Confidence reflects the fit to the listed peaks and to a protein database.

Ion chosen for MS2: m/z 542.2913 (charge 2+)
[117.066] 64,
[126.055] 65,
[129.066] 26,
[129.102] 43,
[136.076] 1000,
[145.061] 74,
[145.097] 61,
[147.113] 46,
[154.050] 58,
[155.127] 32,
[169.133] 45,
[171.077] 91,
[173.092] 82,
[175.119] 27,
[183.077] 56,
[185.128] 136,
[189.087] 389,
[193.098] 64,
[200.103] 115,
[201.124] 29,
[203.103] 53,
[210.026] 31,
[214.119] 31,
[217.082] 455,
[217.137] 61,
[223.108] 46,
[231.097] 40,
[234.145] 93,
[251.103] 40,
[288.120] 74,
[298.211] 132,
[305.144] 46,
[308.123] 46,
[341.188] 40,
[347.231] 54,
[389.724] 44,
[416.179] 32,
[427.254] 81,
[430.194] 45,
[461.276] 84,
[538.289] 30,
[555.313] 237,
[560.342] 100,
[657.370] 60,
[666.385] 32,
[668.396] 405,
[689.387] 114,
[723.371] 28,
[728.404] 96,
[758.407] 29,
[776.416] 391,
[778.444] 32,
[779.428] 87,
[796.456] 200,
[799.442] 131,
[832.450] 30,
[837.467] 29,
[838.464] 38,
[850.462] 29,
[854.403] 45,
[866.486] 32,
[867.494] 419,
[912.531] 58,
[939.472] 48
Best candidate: SEAQLQEIR(+10)
Confidence: firm
Modifications: a heavy SILAC label on R9; Elemental formula: C38[13C]6H76N10[15N]4O17; Calculated mass: 1082.5596 Da; Error: +7.8 ppm; Explained intensity: 43%; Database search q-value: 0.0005; Protein: Nuclear pore complex protein Nup214 (NUP214, P35658); Position in protein: 807-815; Stretches of unproven order: S1-E2
Fragment annotation: y1 = 185.13; a2 = 189.09; internal AQ = 200.10; b2 = 217.08; b3 = 288.12; y2 = 298.21; y6-H2O^2 = 389.72; b4 = 416.18; y3 = 427.25; y4-NH3 = 538.29; y4 = 555.31; y5 = 668.40; y6-H2O = 778.44; y6-NH3 = 779.43; y6 = 796.46; y7-NH3 = 850.46; y7 = 867.49

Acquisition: Origin (species): Homo sapiens. Sample conditions: strain: HAP1; material: cells; dose: 5 µM; time: 4 hours; extract: diGly (ubiquitin remnant) peptide enrichment. Proteins were subjected to digestion with trypsin. Instrument: Q Exactive Plus; fragmentation: HCD.